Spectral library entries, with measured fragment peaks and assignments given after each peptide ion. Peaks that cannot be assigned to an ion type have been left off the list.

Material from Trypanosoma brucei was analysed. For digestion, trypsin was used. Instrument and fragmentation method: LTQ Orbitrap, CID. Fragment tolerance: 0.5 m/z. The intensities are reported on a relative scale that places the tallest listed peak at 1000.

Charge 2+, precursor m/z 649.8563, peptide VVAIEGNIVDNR
#1 270.07/106 "b3"
#2 289.31/341 "y2"
#3 355.29/197 "a4"
#4 404.35/547 "y3"
#5 503.40/692 "y4"
#6 512.32/547 "b5"
#7 515.53/199 "y9++"
#8 551.00/589 "y10++"
#9 599.48/115 "y5-NH3"
#10 616.24/180 "y5"
#11 640.70/697 "p-H2O++"
#12 683.44/156 "b7"
#13 730.47/233 "y6"
#14 787.52/1000 "y7"
#15 796.49/473 "b8"
#16 895.54/520 "b9"
#17 916.68/932 "y8"
#18 1010.44/613 "b10"
#19 1029.66/304 "y9"
#20 1100.60/602 "y10"
Est. probability: 0.99

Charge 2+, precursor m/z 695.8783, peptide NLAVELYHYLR
#1 451.39/21 "y3"
#2 582.54/160 "y9++"
#3 588.44/50 "y4"
#4 686.67/1000 "p-H2O++"
#5 940.64/20 "b8"
#6 993.58/34 "y7"
#7 1092.63/20 "y8"
Est. probability: 0.90